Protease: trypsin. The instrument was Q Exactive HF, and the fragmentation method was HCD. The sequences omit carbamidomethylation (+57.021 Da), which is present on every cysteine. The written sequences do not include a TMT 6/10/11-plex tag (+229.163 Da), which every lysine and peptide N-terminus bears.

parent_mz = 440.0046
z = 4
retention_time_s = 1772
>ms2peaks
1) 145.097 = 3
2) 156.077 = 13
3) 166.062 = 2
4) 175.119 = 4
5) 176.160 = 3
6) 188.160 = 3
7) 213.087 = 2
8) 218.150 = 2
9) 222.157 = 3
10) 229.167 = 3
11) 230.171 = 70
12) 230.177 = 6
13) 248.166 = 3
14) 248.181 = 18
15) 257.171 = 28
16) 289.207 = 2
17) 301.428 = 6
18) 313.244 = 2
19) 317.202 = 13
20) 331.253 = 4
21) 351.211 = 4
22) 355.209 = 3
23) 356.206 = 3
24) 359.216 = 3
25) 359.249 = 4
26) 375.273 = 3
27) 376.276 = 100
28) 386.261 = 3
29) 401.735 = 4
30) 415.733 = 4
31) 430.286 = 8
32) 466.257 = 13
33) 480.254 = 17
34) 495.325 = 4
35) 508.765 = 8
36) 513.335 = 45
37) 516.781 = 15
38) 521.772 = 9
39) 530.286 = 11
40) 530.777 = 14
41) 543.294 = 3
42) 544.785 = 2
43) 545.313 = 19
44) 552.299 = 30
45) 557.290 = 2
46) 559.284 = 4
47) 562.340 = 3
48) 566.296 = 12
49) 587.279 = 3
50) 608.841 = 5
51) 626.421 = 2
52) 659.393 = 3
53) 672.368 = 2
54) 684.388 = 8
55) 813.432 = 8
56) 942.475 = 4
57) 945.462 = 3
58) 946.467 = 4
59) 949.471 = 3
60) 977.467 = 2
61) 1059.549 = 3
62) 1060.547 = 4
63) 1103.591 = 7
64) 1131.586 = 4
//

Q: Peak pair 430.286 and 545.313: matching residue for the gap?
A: Delta = 115.027; match: aspartate (D) (residue mass 115.027).

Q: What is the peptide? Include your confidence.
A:
  SLDREETAIHK (99%)

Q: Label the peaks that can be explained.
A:
y1	376.276
y2	513.335
y2^2+	257.171
y3	626.421
b1	317.202
b2	430.286
b3	545.313
b4^2+	351.211
b5^2+	415.733
b6^2+	480.254
b7	1060.547
b7^2+	530.777
b8	1131.586
b8^2+	566.296
y1-NH3	359.249
y2-H2O	495.325
b4-NH3	684.388
b5-NH3	813.432
b6-NH3	942.475
b7-H2O^2+	521.772
b8-H2O^2+	557.290
a1	289.207
a8	1103.591
intact tag	230.171

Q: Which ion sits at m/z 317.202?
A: m/z 317.202, ion b1, the first residue (S), charge 1+.